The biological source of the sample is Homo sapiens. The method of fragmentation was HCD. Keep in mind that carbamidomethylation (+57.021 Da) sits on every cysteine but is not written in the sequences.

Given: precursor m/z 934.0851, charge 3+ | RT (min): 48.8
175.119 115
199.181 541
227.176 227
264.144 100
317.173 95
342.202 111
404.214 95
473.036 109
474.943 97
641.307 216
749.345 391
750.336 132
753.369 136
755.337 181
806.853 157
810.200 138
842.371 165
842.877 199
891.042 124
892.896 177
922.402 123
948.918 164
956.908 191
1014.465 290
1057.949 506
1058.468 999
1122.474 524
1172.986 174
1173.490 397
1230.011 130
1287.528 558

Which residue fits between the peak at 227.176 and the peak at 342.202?
Gap of 115.026 observed, consistent with residue mass 115.027 for aspartate (D).

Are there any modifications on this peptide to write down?
Negative.

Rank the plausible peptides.
LLDNTESDQTADTDASESHHSTNRR
Confidence: near certain

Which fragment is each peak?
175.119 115 y1
199.181 541 a2
227.176 227 b2
264.144 100 ?
317.173 95 y5++
342.202 111 b3
404.214 95 ?
473.036 109 ?
474.943 97 ?
641.307 216 y11++
749.345 391 y13++
750.336 132 ?
753.369 136 y6-NH3
755.337 181 ?
806.853 157 y14++
810.200 138 ?
842.371 165 y15++
842.877 199 y15++ isotope
891.042 124 ?
892.896 177 y16++
922.402 123 ?
948.918 164 ?
956.908 191 ?
1014.465 290 ?
1057.949 506 y19++
1058.468 999 ?
1122.474 524 y20++
1172.986 174 y21++
1173.490 397 y21++ isotope
1230.011 130 y22++
1287.528 558 y23++

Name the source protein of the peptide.
RNA-binding protein FXR1 (FXR1, P51114), residues 479 to 503.